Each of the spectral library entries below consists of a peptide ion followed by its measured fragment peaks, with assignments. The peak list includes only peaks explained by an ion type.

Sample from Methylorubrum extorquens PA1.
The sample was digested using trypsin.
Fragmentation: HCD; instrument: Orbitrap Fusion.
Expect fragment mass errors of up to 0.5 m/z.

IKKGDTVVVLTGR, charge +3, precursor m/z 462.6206
175.14 88 y1
215.08 84 y2-NH3
232.20 79 y2
242.16 62 b2
316.17 59 y3-NH3
333.09 466 y3
362.70 115 b7-H2O++
412.41 92 b8-H2O++
421.34 135 b8++
428.25 48 y4-H2O
446.23 999 y4
447.16 194 y4 iso1
542.32 55 b5
545.35 958 y5
546.33 187 y5 iso1
572.88 46 y11++
636.86 35 y12++
643.47 65 b6
644.42 423 y6
645.51 113 y6 iso1
742.50 261 b7
841.56 163 b8
842.66 44 b8 iso1
940.68 56 b9
941.68 36 b9 iso1
Assignment confidence: 99%

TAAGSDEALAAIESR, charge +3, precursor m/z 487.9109
145.17 231 a2
157.13 199 y1-H2O
173.16 219 b2
175.14 147 y1
245.15 110 y2-NH3
262.13 374 y2
288.32 94 y5++
352.08 94 b8++
391.23 452 y3
482.23 155 prec-H2O+++
504.22 614 y4
575.34 832 y5
576.40 161 y5 iso1
632.28 158 b7
646.43 999 y6
647.39 165 y6 iso1
759.48 204 y7
830.54 101 y8
831.53 70 y8 iso1
887.38 68 b10
Assignment confidence: 99%

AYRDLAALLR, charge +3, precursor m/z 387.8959
136.08 141 imm(Y)
175.09 624 y1
201.19 95 y3++
207.07 79 a2
253.69 256 b4++
271.16 148 y2-NH3
288.11 498 y2
391.20 68 b3
401.32 535 y3
402.27 119 y3 iso1
464.22 116 y8++
472.32 999 y4
473.32 286 y4 iso1
506.16 557 b4
507.27 136 b4 iso1
543.36 188 y5
546.21 134 y9++
619.44 358 b5
620.41 113 b5 iso1
690.46 243 b6
691.46 85 b6 iso1
771.48 66 y7
Assignment confidence: 99%